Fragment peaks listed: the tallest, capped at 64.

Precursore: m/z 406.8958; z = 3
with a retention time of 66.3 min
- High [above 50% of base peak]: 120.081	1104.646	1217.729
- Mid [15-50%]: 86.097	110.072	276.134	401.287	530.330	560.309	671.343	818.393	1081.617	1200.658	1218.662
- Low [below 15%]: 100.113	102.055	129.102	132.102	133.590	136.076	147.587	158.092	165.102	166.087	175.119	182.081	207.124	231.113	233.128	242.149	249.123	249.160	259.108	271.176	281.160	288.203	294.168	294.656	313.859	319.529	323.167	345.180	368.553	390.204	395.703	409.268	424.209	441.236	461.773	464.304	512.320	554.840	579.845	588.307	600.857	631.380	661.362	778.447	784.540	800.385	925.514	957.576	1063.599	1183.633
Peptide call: HRFFTEILR
Estimated probability: 0.99
Mods: none
Chemical formula: C57H87N17O13
Error: -1.1 ppm
Bonds covered: 8 of 8
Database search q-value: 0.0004
Taxon: Homo sapiens
Fragment matches:
  175.119 y1
  288.203 y2
  401.287 y3
  530.330 y4
  631.380 y5
  778.447 y6
  925.514 y7
  1081.617 y8
  294.168 b2
  147.587 b2^2
  441.236 b3
  588.307 b4
  294.656 b4^2
  345.180 b5^2
  818.393 b6
  158.092 y1-NH3
  271.176 y2-NH3
  512.320 y4-H2O
  1063.599 y8-H2O
  424.209 b3-NH3
  671.343 b5-H2O
  800.385 b6-H2O
  560.309 a4
  231.113 internal FT-H2O
  249.123 internal FT
  86.097 imm L/I
  102.055 imm E
  110.072 imm H
  120.081 imm F

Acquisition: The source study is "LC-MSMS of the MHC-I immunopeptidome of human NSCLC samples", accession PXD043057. This sample is of Homo sapiens origin. There was no protease digestion in this experiment. Data acquired on orbitrap.